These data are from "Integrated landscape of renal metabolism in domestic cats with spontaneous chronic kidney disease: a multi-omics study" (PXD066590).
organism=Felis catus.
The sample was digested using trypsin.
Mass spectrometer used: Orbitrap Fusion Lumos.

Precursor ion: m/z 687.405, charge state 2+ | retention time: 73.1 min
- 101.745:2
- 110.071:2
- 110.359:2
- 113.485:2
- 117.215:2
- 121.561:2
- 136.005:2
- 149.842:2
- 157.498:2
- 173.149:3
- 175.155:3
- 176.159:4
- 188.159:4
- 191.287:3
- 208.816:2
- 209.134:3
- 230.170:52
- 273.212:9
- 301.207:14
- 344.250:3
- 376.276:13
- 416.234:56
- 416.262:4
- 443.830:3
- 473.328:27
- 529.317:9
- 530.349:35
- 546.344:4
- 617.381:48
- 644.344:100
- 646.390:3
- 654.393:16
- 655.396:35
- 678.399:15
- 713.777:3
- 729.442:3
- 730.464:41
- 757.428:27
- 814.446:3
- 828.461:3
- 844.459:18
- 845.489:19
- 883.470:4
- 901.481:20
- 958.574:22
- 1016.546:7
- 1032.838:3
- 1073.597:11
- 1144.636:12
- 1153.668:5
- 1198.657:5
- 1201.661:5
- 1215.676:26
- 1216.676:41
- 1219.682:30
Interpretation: (+229.16)-ADIDISGPK(+229.16) [0.50] / (+229.16)-ADIDLSGPK(+229.16) [0.50]
The sequence fits with Ile and with Leu.
Neutral mass: 1372.795 Da
Peak labels under the best match: {"y1 +K(+229.16)": 376.28, "y2 +P": 473.33, "y3 +G": 530.35, "y4 +S": 617.38, "y5 +I": 730.46, "y6 +D": 845.49, "y7 +I": 958.57, "y8 +D": 1073.60, "b1 +(+229.16)-A": 301.21, "b2 +D": 416.23, "b3 +I": 529.32, "b4 +D": 644.34, "b5 +I": 757.43, "b6 +S": 844.46, "b7 +G": 901.48, "y6-NH3": 828.46, "b7-H2O": 883.47, "a1": 273.21, "prec-H2O++": 678.40, "intact tag": 230.17}